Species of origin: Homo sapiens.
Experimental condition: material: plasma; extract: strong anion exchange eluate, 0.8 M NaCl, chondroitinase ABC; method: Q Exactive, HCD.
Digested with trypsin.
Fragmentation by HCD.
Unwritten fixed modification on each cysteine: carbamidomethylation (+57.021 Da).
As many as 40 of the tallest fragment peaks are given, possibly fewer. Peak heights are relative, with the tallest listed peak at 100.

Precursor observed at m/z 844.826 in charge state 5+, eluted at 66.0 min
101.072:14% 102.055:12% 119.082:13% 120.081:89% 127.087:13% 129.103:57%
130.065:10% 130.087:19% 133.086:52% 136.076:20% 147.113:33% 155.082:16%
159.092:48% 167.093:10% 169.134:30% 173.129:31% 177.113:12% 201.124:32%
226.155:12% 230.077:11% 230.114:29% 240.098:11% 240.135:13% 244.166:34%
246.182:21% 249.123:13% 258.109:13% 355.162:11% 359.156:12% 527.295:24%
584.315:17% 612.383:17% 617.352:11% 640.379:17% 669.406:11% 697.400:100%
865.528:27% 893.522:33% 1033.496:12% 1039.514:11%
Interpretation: LREQLGPVTQEFWDNLEKETEGLRQEM[+15.9949]SKDLEEVK
Posterior probability: 60%
Observed mass: 4219.094 Da
Peak identities:
y_1 +K 147.113
y_2 +V 246.182
y_5 +LEE 617.352
y_25³⁺ 1033.496
b_4 527.295
b_5 +L 640.379
b_6 +G 697.400
b_8 +PV 893.522
y_1-H2O 129.103
y_1-NH3 130.087
b_2-NH3²⁺ 127.087
a_5 612.383
a_6 669.406
a_8 865.528
int. GP 155.082
int. VT-CO 173.129
int. VT 201.124
int. DN 230.077
int. TQ 230.114
int. EQ-H2O 240.098
int. EQ 258.109
int. TQE 359.156
imm Q 101.072
imm E 102.055
imm F 120.081
imm W 159.092